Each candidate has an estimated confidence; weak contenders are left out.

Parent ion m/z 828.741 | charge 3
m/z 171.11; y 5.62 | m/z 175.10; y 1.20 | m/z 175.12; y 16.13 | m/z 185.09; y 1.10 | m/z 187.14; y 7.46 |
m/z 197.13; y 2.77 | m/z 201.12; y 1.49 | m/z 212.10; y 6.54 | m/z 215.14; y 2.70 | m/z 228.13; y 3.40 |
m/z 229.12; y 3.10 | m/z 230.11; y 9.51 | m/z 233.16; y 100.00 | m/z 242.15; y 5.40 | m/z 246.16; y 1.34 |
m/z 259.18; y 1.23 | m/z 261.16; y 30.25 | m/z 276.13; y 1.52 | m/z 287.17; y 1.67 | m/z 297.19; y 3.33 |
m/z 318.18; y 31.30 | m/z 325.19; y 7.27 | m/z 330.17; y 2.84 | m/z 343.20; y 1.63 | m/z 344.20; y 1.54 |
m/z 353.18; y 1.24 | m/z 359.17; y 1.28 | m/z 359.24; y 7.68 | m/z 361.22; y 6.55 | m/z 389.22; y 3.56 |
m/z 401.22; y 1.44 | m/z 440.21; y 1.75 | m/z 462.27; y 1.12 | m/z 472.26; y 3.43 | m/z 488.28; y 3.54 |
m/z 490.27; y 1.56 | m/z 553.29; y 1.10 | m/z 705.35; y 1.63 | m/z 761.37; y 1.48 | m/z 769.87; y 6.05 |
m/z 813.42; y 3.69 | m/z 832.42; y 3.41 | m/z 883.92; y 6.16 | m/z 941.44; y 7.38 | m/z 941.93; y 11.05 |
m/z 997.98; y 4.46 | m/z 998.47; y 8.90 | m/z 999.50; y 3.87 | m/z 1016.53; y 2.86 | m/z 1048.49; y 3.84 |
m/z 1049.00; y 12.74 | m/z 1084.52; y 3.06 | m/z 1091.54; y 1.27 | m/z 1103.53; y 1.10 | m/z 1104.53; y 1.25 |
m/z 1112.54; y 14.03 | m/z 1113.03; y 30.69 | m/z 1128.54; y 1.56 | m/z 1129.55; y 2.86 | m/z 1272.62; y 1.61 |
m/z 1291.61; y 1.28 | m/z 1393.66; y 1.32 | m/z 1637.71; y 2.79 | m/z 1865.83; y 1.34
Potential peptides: {"FLGATIDLDETYEWGREELAR": "firm, 99%"}
Mods: none
Formula: C111H166N28O37
Theoretical neutral mass: 2483.1969 Da
Fragment assignments: 171.11 is int LG, 175.12 is y1, 187.14 is int TI-CO, 197.13 is int TI-H2O, 201.12 is int ID-CO, 212.10 is int GAT-H2O, 215.14 is int TI, 229.12 is int ID, 230.11 is int GAT, 233.16 is a2, 242.15 is int LGA, 246.16 is y2, 261.16 is b2, 318.18 is b3, 330.17 is int TID, 343.20 is int LGAT, 359.24 is y3, 361.22 is a4, 389.22 is b4, 462.27 is a5, 472.26 is b5-H2O, 488.28 is y4, 490.27 is b5, 705.35 is y11++, 769.87 is y12++, 813.42 is y7-NH3, 883.92 is y14++, 941.44 is y15++, 997.98 is y16++, 998.47 is y16++ 13C, 999.50 is y8-NH3, 1016.53 is y8, 1048.49 is y17++, 1103.53 is y19-H2O++, 1112.54 is y19++, 1113.03 is y19++ 13C, 1128.54 is y9-NH3, 1291.61 is y10-NH3

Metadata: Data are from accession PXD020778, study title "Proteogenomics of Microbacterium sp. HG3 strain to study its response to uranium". Species sampled: Microbacterium sp. Proteins were separated by SDS-PAGE, gel bands were excised and digested with trypsin, and peptides were analysed by nanoLC-MS/MS with a 180-min gradient on a Q Exactive HF. The enzyme used for digestion was trypsin. Tandem mass spectra were obtained on Q Exactive HF.